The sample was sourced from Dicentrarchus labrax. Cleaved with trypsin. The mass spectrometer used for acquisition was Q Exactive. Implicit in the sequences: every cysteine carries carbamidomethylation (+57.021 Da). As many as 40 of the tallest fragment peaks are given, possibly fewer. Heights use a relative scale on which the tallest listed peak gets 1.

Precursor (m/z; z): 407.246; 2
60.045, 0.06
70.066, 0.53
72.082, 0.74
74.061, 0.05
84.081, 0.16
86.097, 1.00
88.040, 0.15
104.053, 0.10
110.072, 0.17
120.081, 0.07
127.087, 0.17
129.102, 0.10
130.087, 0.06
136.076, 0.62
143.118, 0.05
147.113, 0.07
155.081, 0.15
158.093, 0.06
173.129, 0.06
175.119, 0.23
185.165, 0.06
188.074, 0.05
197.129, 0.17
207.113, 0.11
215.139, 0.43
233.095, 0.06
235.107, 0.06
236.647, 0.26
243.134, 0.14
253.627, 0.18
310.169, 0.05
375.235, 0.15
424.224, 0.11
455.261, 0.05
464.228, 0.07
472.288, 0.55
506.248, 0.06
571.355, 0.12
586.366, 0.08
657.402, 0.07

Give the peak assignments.
175.119 [y1+ +R] | 375.235 [y3+ +TV] | 472.288 [y4+ +P] | 236.647 [y4++] | 571.355 [y5+ +V] | 243.134 [b2+ +EI] | 158.093 [y1-NH3+] | 455.261 [y4-NH3+] | 215.139 [a2+] | 197.129 [VP internal] | 70.066 [imm P] | 72.082 [imm V] | 74.061 [imm T] | 86.097 [imm L/I]

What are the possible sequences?
EIVPTVR (probable)

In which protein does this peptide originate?
2-hydroxyacyl-CoA lyase 2 (A0A8C4EM05), residues 184 to 190; it is shared, with other genes numbering 3.

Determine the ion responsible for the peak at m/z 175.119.
The ion y1+ gives the peak at m/z 175.119; it corresponds to the last residue (R), charge 1+.

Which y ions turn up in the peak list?
y1, y3, y4 and y5.

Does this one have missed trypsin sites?
None were missed.